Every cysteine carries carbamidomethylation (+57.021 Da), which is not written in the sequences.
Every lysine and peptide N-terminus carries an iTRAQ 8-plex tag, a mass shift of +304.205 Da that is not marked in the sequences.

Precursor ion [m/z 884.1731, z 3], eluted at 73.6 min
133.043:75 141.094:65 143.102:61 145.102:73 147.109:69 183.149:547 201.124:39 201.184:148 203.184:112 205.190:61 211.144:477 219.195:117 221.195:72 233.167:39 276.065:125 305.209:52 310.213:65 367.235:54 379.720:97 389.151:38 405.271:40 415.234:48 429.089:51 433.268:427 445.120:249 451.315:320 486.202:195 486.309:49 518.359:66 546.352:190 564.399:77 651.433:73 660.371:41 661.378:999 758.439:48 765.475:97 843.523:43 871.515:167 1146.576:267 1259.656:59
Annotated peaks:
mz,ion
451.315,y(1)
564.399,y(2)
651.433,y(3)
765.475,y(4)
433.268,b(1)
546.352,b(2)
661.378,b(3)
758.439,b(4)
871.515,b(5)
1146.576,b(7)
1259.656,b(8)
405.271,a(1)
518.359,a(2)
843.523,a(5)
183.149,int. PL-CO
201.124,int. SL
211.144,int. PL
276.065,int. CD
310.213,int. PLV
367.235,int. PLVG
389.151,int. LCD
486.202,int. DPLC
133.043,imm C(cam)
305.209,cleaved tag
Proposed sequence: QLDPLCDIPLVGFINSLK 99%
Modifications: only the fixed ones
Share of listed intensity explained: 77%
Bonds covered: 11 of 17
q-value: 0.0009
Precursor neutral mass: 2649.497 Da

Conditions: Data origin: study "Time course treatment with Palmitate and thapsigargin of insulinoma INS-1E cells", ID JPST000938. The biological source of the sample is Rattus rattus. Experimental condition: material: INS-1E insulinoma cells; strain: INS-1E. Proteins were cut into peptides with trypsin. Instrument: LTQ Orbitrap Velos, HCD.